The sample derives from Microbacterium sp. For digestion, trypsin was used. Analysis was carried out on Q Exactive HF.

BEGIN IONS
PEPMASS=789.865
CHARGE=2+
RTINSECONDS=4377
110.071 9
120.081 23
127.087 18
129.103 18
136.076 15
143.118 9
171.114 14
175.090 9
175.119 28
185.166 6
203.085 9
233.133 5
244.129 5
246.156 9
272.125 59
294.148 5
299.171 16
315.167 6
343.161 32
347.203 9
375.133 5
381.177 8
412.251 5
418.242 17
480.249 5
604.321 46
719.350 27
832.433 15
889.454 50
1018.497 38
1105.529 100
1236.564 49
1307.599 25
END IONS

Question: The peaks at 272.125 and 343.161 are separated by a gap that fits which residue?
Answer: Gap: 71.036 | Match: alanine (A) | Residue mass: 71.037

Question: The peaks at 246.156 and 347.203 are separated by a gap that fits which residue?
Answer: The difference is 101.047, which corresponds to threonine (T), residue mass 101.048.

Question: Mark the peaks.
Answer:
175.119 → y1 +R
246.156 → y2 +A
347.203 → y3 +T
418.242 → y4 +A
604.321 → y5 +W
719.350 → y6 +D
832.433 → y7 +L
889.454 → y8 +G
1018.497 → y9 +E
1105.529 → y10 +S
1236.564 → y11 +M
1307.599 → y12 +A
272.125 → b3 +GDV
343.161 → b4 +A
244.129 → a3
315.167 → a4
143.118 → internal VA-CO
171.114 → internal VA
175.090 → internal AM-CO
203.085 → internal AM

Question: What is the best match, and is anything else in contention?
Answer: {"GDVAMSEGLDWATAR": "99%"}

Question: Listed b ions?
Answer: b3 and b4.

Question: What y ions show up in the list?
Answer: y1, y2, y3, y4, y5, y6, y7, y8, y9, y10, y11 and y12.

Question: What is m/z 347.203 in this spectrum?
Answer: m/z 347.203 is y3: the last 3 residues (TAR), charge 1+.